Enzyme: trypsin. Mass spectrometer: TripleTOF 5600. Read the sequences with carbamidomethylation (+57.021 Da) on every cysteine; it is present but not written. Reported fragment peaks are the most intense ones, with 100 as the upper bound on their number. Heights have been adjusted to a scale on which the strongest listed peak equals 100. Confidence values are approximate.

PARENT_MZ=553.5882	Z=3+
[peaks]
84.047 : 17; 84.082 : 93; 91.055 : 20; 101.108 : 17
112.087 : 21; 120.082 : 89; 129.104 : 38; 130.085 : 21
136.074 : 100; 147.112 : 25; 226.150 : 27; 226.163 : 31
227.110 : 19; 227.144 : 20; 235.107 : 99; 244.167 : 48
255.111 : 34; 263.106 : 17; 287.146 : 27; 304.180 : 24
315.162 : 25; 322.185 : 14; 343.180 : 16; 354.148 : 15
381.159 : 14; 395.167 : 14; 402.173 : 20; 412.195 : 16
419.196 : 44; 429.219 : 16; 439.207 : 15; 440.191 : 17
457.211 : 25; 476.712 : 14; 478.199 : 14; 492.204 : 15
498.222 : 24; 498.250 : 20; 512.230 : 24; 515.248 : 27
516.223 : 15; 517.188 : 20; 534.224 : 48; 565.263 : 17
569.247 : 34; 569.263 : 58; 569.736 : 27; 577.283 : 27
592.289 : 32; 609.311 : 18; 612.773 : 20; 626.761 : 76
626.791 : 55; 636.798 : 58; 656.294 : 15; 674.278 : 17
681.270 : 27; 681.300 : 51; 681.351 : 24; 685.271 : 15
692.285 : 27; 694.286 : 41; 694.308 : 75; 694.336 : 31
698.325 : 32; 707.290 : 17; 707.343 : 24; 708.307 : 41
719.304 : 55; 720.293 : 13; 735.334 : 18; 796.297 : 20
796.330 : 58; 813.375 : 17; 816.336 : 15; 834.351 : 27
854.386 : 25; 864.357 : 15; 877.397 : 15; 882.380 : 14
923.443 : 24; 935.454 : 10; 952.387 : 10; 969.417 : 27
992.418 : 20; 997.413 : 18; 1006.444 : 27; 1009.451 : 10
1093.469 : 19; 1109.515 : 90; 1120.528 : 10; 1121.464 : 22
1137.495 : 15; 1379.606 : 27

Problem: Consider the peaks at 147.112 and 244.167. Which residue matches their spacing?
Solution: The interval measures 97.055 and matches proline (P), residue mass 97.053.

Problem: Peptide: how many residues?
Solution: Number of residues: 13.

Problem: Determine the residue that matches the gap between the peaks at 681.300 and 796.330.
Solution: The gap equals 115.030 and corresponds to aspartate (D), which has a residue mass of 115.027.

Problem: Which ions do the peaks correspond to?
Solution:
- 147.112: y1 +K
- 244.167: y2 +P
- 707.343: y6
- 515.248: y12(3+)
- 263.106: b2 +DF
- 419.196: b3 +R
- 534.224: b4 +D
- 681.300: b5 +F
- 796.330: b6 +D
- 476.712: b7(2+) +R
- 1009.451: b8 +G
- 626.761: b10(2+) +EN
- 708.307: b11(2+) +Y
- 130.085: y1-NH3
- 1379.606: y11-NH3
- 402.173: b3-NH3
- 516.223: b4-H2O
- 992.418: b8-NH3
- 1121.464: b9-NH3
- 235.107: a2
- 84.082: imm. K-NH3
- 101.108: imm. K
- 112.087: imm. R-NH3
- 120.082: imm. F
- 136.074: imm. Y

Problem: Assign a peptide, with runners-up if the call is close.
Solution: {"DFRDFDRGENYPK": "99%"}